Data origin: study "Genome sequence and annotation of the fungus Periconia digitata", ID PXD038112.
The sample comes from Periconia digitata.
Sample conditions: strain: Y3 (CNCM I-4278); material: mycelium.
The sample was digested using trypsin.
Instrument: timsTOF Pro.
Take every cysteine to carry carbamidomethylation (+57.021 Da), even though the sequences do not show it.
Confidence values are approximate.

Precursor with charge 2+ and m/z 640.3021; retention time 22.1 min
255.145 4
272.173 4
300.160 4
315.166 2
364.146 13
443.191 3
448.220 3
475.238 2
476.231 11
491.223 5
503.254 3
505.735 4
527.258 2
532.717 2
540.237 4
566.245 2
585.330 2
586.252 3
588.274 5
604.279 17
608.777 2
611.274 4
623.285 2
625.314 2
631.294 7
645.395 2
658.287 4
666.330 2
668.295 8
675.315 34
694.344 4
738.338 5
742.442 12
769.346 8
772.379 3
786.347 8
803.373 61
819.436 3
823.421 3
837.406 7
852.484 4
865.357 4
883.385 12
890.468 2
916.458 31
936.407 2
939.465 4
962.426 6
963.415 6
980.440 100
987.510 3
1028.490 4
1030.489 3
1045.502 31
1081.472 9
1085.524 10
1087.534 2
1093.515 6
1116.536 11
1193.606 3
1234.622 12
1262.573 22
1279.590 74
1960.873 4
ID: YAELQAENWR (near certain)
Formula: C57H82N16O18; Calculated monoisotopic mass: 1278.5993 Da; Precursor mass error: -7.5 ppm; Share of listed intensity explained: 46%; Bond coverage: 7 of 9; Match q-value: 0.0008; Source protein: Sorting nexin MVP1 (PDIGIT_LOCUS14420, A0A9W4XWQ1); Position in protein: 547-556; Organism: Periconia digitata
Matched peaks:
255.145 4 unassigned
272.173 4 unassigned
300.160 4 unassigned
315.166 2 unassigned
364.146 13 b3
443.191 3 unassigned
448.220 3 unassigned
475.238 2 y3
476.231 11 unassigned
491.223 5 unassigned
503.254 3 unassigned
505.735 4 unassigned
527.258 2 unassigned
532.717 2 unassigned
540.237 4 unassigned
566.245 2 unassigned
585.330 2 unassigned
586.252 3 unassigned
588.274 5 unassigned
604.279 17 y4
608.777 2 unassigned
611.274 4 unassigned
623.285 2 unassigned
625.314 2 unassigned
631.294 7 precursor-18^2
645.395 2 unassigned
658.287 4 y5-17
666.330 2 unassigned
668.295 8 unassigned
675.315 34 y5
694.344 4 unassigned
738.338 5 unassigned
742.442 12 unassigned
769.346 8 unassigned
772.379 3 unassigned
786.347 8 y6-17
803.373 61 y6
819.436 3 unassigned
823.421 3 unassigned
837.406 7 unassigned
852.484 4 unassigned
865.357 4 unassigned
883.385 12 unassigned
890.468 2 unassigned
916.458 31 y7
936.407 2 unassigned
939.465 4 unassigned
962.426 6 unassigned
963.415 6 unassigned
980.440 100 unassigned
987.510 3 unassigned
1028.490 4 unassigned
1030.489 3 unassigned
1045.502 31 y8
1081.472 9 unassigned
1085.524 10 unassigned
1087.534 2 unassigned
1093.515 6 unassigned
1116.536 11 y9
1193.606 3 unassigned
1234.622 12 unassigned
1262.573 22 unassigned
1279.590 74 precursor
1960.873 4 unassigned